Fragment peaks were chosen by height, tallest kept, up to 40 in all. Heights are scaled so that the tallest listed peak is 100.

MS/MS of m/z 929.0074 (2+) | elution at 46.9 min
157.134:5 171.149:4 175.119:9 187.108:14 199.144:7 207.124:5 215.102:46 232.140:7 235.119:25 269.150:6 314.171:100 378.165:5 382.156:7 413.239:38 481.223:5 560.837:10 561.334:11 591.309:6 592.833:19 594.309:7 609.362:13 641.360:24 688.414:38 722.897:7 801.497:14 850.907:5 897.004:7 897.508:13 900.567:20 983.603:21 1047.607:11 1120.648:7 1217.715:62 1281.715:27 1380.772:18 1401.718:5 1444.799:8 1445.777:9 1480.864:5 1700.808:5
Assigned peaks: y1 (175.119), y2 (232.140), y6 (688.414), y7 (801.497), y8 (900.567), y9 (1047.607), y10^2+ (592.833), y11 (1281.715), y11^2+ (641.360), y12^2+ (722.897), b2 (215.102), b3 (314.171), b4 (413.239), y9-CH4SO (983.603), y10-CH4SO^2+ (560.837), y11-CH4SO (1217.715), y11-CH4SO^2+ (609.362), y12-CH4SO (1380.772), a2 (187.108), precursor-CH4SO^2+ (897.004), VV-CO internal (171.149), VV internal (199.144), PH-CO internal (207.124), PH internal (235.119), PHM(ox) internal (382.156), PHM(ox)V internal (481.223), PHM(ox)VI internal (594.309), y10-CH4SO^2+ M+1 (561.334), precursor-CH4SO^2+ M+1 (897.508)
Assignment: DVVVYPHM(ox)VIPLFVGR
Match confidence: secure, 99%
Elemental formula: C88H137N21O21S
Monoisotopic mass: 1856.0019 Da
Mass error: -0.9 ppm
Share of listed intensity explained: 90%
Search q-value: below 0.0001
Residues the ladder does not order: D1-V2, P11-V14

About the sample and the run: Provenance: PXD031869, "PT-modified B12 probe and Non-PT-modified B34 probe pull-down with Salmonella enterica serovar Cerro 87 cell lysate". Sampled organism(s): Salmonella enterica subsp. enterica serovar Cerro. Recorded for this sample: strain: Cerro 87; material: cell lysate pull-down; medium: LB; treatment: PT-modified DNA probe B12 pull-down. The peptides result from digestion with trypsin. Mass spectrometer: Q Exactive.